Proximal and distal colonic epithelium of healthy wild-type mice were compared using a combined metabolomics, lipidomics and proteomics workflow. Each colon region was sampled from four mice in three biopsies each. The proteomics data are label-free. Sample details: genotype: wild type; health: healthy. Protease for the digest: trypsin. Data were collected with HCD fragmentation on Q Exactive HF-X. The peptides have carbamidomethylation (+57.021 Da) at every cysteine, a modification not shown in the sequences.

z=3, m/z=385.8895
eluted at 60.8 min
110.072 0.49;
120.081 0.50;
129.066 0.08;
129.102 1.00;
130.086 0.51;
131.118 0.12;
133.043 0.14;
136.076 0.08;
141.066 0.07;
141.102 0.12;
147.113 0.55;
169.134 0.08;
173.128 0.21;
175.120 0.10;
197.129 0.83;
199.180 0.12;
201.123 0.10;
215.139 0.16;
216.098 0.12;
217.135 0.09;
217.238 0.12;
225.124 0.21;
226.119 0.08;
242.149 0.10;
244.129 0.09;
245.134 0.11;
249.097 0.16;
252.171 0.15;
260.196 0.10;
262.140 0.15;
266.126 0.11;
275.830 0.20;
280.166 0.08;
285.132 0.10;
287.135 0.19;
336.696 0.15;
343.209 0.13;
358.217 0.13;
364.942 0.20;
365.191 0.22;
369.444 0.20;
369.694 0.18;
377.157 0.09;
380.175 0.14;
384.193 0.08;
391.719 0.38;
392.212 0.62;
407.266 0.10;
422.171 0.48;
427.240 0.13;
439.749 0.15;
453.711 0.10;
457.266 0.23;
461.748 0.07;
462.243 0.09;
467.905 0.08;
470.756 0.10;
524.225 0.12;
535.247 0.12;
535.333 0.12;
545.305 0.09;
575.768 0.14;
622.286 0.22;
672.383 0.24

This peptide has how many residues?
Its length is 9 residues.

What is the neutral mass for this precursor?
1154.647 Da = 3 × (m/z − 1.00728).

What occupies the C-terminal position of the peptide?
Lysine (K)

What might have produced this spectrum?
1) ELLQHQFLK | 99%

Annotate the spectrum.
{"imm(H)": 110.072, "imm(F)": 120.081, "y1-H2O": 129.102, "y1-NH3": 130.086, "y1": 147.113, "a2": 215.139, "b2-H2O": 225.124, "y2": 260.196, "y5++": 336.696, "y6-NH3++": 392.212, "y3": 407.266, "y7++": 457.266, "y5": 672.383}

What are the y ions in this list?
y1, y2, y3, y5 and y7.

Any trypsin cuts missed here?
Missed cleavages: none.

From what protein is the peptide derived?
Serine/threonine-protein kinase PAK 1 (Pak1, O88643), residues 514 to 522.